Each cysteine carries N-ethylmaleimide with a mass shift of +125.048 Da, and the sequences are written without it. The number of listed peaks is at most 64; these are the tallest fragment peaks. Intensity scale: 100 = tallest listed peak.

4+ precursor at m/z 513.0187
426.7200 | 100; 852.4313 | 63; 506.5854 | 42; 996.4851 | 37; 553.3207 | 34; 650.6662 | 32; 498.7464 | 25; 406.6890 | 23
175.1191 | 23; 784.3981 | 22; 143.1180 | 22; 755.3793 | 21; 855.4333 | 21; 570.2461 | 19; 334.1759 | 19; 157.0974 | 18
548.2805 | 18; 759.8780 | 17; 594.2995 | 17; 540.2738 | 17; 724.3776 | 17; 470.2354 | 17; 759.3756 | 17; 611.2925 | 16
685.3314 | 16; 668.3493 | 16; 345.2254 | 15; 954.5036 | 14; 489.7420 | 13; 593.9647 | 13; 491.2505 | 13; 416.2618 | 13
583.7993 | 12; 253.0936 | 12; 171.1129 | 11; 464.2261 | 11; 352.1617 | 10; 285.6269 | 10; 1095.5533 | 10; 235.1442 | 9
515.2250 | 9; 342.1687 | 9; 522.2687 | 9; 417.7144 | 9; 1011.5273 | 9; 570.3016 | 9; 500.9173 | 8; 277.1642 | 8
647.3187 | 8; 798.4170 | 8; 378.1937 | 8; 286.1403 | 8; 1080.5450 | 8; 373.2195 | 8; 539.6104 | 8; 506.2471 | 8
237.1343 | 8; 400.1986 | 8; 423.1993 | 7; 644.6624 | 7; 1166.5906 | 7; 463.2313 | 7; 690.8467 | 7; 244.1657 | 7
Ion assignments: 175.12 (y1 +R), 345.23 (y3 +GI), 416.26 (y4 +A), 553.32 (y5 +H), 277.16 (y5^2), 668.35 (y6 +D), 755.38 (y7 +S), 378.19 (y7^2), 852.43 (y8 +P), 426.72 (y8^2), 470.24 (y9^2 +S), 996.49 (y10 +G), 498.75 (y10^2), 1095.55 (y11 +V), 548.28 (y11^2), 1166.59 (y12 +A), 583.80 (y12^2), 690.85 (y14^2 +DV), 759.38 (y15^2 +H), 506.59 (y15^3), 539.61 (y16^3 +V), 593.96 (y17^3 +Y), 650.67 (y19^3 +GI), 157.10 (b2 +VG), 784.40 (b7), 954.50 (b9 +VA), 417.71 (y8-H2O^2), 489.74 (y10-H2O^2), 143.12 (int(GI-CO)), 171.11 (int(GI)), 237.13 (int(VH)), 253.09 (int(HD)), 286.14 (int(DVA)), 334.18 (int(GIY)), 352.16 (int(VHD)), 400.20 (int(YVH)), 423.20 (int(HDVA)), 515.23 (int(YVHD)), 594.30 (y17^3 M+1), 759.88 (y15^2 M+1)
Sequence: VGIYVHDVAVGSPSDHAGIR [almost certain, 99%]
PTMs: none; Elemental formula: C90H141N27O28; Monoisotopic mass: 2048.0439 Da; Mass error: +0.9 ppm; Backbone bonds with an ion: 18 of 19; Organism: Drosophila melanogaster; Measured neutral mass: 2048.046 Da

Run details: Organism(s): Drosophila melanogaster. Recorded for this sample: strain: S2R+; material: cells; genotype: control knockdown (lacZ dsRNA). Digestion was done with trypsin. Fragment spectra were generated by HCD and measured on Q Exactive Plus.